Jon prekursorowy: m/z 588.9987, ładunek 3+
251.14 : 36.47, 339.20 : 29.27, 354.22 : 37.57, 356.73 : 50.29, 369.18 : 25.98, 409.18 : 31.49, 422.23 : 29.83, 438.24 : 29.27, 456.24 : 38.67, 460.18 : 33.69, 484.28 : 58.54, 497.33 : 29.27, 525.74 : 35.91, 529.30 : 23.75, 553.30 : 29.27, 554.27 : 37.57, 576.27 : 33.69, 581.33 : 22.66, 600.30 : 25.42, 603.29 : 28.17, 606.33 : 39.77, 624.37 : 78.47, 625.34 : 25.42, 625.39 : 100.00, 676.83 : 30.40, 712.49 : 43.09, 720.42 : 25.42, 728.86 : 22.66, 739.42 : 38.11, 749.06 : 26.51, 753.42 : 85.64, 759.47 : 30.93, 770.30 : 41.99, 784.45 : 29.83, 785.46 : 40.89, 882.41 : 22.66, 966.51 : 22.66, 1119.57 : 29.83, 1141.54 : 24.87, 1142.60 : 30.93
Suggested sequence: TLKIDVNVEEPALAPR (0.60)
Labelled peaks:
251.14 : 36.47 none, 339.20 : 29.27 none, 354.22 : 37.57 none, 356.73 : 50.29 none, 369.18 : 25.98 none, 409.18 : 31.49 none, 422.23 : 29.83 none, 438.24 : 29.27 none, 456.24 : 38.67 none, 460.18 : 33.69 none, 484.28 : 58.54 none, 497.33 : 29.27 none, 525.74 : 35.91 none, 529.30 : 23.75 none, 553.30 : 29.27 none, 554.27 : 37.57 none, 576.27 : 33.69 none, 581.33 : 22.66 none, 600.30 : 25.42 none, 603.29 : 28.17 none, 606.33 : 39.77 none, 624.37 : 78.47 y6, 625.34 : 25.42 none, 625.39 : 100.00 none, 676.83 : 30.40 none, 712.49 : 43.09 none, 720.42 : 25.42 none, 728.86 : 22.66 none, 739.42 : 38.11 none, 749.06 : 26.51 none, 753.42 : 85.64 y7, 759.47 : 30.93 none, 770.30 : 41.99 none, 784.45 : 29.83 b7, 785.46 : 40.89 none, 882.41 : 22.66 none, 966.51 : 22.66 none, 1119.57 : 29.83 none, 1141.54 : 24.87 none, 1142.60 : 30.93 none

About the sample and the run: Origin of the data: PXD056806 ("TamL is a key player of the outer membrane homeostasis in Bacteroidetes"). Species: Flavobacterium johnsoniae. Conditions of this sample: medium: CYE medium. The enzyme used for digestion was trypsin. Spectrometer: timsTOF Pro.